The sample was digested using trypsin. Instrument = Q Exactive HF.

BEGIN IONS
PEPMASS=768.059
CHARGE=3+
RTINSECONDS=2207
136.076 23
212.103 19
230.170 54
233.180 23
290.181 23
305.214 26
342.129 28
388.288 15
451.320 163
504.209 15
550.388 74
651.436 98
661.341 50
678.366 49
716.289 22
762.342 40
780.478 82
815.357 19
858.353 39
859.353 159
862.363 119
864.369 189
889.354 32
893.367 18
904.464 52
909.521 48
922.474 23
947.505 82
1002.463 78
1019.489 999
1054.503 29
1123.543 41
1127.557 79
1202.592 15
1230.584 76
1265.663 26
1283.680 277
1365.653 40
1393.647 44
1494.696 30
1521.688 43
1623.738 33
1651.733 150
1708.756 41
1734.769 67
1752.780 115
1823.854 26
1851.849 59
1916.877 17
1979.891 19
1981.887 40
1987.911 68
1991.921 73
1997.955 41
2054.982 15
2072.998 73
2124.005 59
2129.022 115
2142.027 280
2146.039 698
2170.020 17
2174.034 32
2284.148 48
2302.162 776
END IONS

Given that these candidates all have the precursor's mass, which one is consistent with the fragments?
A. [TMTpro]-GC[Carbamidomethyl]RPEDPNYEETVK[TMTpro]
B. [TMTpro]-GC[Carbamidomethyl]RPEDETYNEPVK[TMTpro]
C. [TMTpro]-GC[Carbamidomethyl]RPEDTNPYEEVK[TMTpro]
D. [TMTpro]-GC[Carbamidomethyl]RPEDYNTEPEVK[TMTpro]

Best fit: A

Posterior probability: 99%
Peak annotations: b6 = 1019.489, prec = 2302.162, y8 = 1283.680, y1 = 451.320, b11 = 1651.733, b12 = 1752.780, y3 = 651.436, y4 = 780.478, b6-NH3 = 1002.463, b8 = 1230.584, y2 = 550.388, b12-H2O = 1734.769, b13 = 1851.849, b5 = 904.464, b3-NH3 = 661.341, b3 = 678.366, y5 = 909.521, b9 = 1393.647, a9 = 1365.653, a11 = 1623.738, internal PED = 342.129, a13 = 1823.854, y8-H2O = 1265.663, intact tag = 305.214, Imm-Y = 136.076, internal PEDPNY = 716.289, internal PN = 212.103, a8 = 1202.592, internal PNYE = 504.209